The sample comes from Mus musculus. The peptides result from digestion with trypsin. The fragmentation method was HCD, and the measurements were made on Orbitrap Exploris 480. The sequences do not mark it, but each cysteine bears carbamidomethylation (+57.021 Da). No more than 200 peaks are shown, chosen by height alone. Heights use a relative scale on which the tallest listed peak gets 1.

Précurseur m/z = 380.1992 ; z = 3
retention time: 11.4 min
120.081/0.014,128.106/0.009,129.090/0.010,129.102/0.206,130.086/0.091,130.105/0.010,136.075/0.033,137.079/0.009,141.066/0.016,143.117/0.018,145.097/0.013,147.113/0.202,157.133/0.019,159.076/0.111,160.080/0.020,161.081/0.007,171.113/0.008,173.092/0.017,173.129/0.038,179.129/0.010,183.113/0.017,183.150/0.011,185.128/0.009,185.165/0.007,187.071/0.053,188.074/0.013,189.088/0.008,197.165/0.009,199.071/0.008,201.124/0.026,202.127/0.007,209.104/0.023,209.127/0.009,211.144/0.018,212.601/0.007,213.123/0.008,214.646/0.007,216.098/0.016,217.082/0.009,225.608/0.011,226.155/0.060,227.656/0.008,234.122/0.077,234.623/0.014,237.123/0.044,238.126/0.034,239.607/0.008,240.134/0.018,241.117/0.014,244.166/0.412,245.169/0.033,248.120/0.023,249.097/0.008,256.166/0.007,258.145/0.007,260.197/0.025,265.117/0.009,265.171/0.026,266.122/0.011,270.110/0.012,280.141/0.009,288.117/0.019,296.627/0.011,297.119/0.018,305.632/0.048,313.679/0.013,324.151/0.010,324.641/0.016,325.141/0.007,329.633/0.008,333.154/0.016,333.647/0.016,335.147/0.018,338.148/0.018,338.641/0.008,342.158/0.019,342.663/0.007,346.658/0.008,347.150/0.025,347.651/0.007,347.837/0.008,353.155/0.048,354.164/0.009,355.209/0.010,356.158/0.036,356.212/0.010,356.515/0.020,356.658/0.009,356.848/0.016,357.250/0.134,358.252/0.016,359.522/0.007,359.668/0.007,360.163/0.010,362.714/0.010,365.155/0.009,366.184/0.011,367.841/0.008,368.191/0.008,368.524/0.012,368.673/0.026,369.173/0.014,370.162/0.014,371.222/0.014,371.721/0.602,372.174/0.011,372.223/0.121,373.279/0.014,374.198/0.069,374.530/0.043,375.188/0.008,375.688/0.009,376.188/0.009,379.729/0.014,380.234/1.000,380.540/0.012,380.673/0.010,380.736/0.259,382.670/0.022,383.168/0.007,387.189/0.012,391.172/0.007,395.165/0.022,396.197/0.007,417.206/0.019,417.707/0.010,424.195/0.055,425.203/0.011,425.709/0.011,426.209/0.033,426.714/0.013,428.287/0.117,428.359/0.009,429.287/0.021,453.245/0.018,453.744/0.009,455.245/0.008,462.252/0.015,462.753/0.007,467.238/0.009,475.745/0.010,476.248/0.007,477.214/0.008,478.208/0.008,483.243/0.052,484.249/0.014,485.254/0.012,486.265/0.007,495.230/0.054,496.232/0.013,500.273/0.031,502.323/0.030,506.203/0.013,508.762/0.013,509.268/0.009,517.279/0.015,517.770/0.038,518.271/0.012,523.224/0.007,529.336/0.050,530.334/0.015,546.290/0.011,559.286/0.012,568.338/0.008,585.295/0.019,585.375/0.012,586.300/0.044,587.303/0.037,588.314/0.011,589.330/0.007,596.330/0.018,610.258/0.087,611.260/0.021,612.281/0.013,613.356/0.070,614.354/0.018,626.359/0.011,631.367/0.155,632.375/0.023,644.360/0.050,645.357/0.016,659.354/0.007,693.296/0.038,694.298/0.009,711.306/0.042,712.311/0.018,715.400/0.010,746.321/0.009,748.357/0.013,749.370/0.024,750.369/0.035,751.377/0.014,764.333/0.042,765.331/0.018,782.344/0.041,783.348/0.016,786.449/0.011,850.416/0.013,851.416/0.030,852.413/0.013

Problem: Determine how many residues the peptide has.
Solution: The peptide is 11 residues long.

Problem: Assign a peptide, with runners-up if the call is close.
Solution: SQHAADTALPK 0.99

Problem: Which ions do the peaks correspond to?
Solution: 129.10 is y1-H2O, 130.09 is y1-NH3, 130.11 is y1-H2O iso1, 145.10 is int(TA-CO), 147.11 is y1, 157.13 is int(AL-CO), 159.08 is int(AD-CO), 160.08 is int(AD-CO) iso1, 173.09 is int(TA), 179.13 is y3(2+), 183.15 is int(LP-CO), 185.13 is int(AL), 187.07 is int(AD), 188.07 is int(AD) iso1, 189.09 is int(DT-CO), 199.07 is b2-NH3, 209.10 is int(HA), 211.14 is int(LP), 212.60 is b4(2+), 214.65 is y4(2+), 216.10 is b2, 217.08 is int(DT), 226.16 is y2-H2O, 239.61 is b5-NH3(2+), 244.17 is y2, 245.17 is y2 iso1, 248.12 is b5(2+), 256.17 is y5-H2O(2+), 265.17 is y5(2+), 266.12 is int(QH), 270.11 is int(ADT-H2O), 280.14 is int(HAA), 288.12 is int(ADT), 296.63 is b6-H2O(2+), 297.12 is b6-NH3(2+), 305.63 is b6(2+), 313.68 is y6-H2O(2+), 335.15 is b3-H2O, 347.15 is b7-H2O(2+), 347.65 is b7-H2O(2+) iso1, 353.16 is b3, 356.16 is b7(2+), 356.66 is b7(2+) iso1, 357.25 is y3, 358.25 is y3 iso1, 374.20 is parent-H2O(3+), 374.53 is parent-H2O(3+) iso1, 382.67 is b8-H2O(2+), 383.17 is b8-H2O(2+) iso1, 395.17 is int(HAAD), 396.20 is a4, 424.20 is b4, 428.29 is y4, 429.29 is y4 iso1, 453.25 is y9-H2O(2+), 453.74 is y9-H2O(2+) iso1, 462.25 is y9(2+), 462.75 is y9(2+) iso1, 467.24 is a5, 478.21 is b5-NH3, 495.23 is b5, 496.23 is b5 iso1, 517.28 is y10-H2O(2+), 517.77 is y10-NH3(2+), 518.27 is y10-NH3(2+) iso1, 529.34 is y5, 530.33 is y5 iso1, 610.26 is b6, 611.26 is b6 iso1, 644.36 is y6, 693.30 is b7-H2O, 694.30 is b7-H2O iso1, 711.31 is b7, 712.31 is b7 iso1, 715.40 is y7, 764.33 is b8-H2O, 765.33 is b8-H2O iso1, 782.34 is b8, 783.35 is b8 iso1